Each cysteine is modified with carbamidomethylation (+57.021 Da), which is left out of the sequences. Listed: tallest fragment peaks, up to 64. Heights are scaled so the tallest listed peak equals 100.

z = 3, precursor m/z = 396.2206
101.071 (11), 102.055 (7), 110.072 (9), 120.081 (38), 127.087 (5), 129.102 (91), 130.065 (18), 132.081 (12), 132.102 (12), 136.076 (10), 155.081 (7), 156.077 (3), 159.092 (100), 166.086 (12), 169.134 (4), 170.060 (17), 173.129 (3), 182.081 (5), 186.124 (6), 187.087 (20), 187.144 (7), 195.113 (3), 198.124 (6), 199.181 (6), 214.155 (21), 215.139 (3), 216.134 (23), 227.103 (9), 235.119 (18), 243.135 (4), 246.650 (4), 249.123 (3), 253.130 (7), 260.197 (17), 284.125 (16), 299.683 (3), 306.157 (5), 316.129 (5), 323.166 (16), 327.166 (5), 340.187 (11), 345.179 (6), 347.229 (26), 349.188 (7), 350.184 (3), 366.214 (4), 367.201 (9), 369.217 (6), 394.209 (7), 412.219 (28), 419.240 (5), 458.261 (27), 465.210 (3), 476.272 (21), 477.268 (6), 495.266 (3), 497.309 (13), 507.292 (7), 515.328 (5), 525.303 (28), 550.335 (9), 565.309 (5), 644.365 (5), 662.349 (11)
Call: KGPELWESKL
P(correct): 99%
Other contenders: none found
Chemical formula: C55H87N13O16 | Error: +0.5 ppm | Protein's organism: Homo sapiens | Residues whose order the peaks leave open: K1-G2, P3-E4
Peak labels:
101.071 11 none
102.055 7 immonium E
110.072 9 none
120.081 38 none
127.087 5 none
129.102 91 none
130.065 18 none
132.081 12 none
132.102 12 y1
136.076 10 none
155.081 7 none
156.077 3 none
159.092 100 immonium W
166.086 12 none
169.134 4 none
170.060 17 none
173.129 3 none
182.081 5 none
186.124 6 b2
187.087 20 none
187.144 7 none
195.113 3 none
198.124 6 none
199.181 6 none
214.155 21 none
215.139 3 none
216.134 23 none
227.103 9 none
235.119 18 none
243.135 4 none
246.650 4 none
249.123 3 none
253.130 7 none
260.197 17 y2
284.125 16 GPE internal
299.683 3 none
306.157 5 none
316.129 5 none
323.166 16 y5-NH3(2+)
327.166 5 ESK-H2O internal
340.187 11 PEL internal
345.179 6 ESK internal
347.229 26 y3
349.188 7 none
350.184 3 none
366.214 4 none
367.201 9 none
369.217 6 none
394.209 7 b4-H2O
412.219 28 b4
419.240 5 none
458.261 27 y4-H2O
465.210 3 none
476.272 21 y4
477.268 6 none
495.266 3 none
497.309 13 a5
507.292 7 b5-H2O
515.328 5 none
525.303 28 b5
550.335 9 none
565.309 5 none
644.365 5 none
662.349 11 y5

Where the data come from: Species sampled: Homo sapiens. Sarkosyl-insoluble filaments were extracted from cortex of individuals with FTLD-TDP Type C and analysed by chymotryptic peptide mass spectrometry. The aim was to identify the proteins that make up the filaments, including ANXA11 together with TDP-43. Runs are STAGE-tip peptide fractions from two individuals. Sample conditions: material: prefrontal cortex, sarkosyl-insoluble filament extract; clinical group: FTLD-TDP type C; extract: sarkosyl-insoluble, chymotrypsin digest; fraction: 3. enzyme=chymotrypsin. For these measurements the instrument was Q Exactive Plus and fragmentation was done by HCD.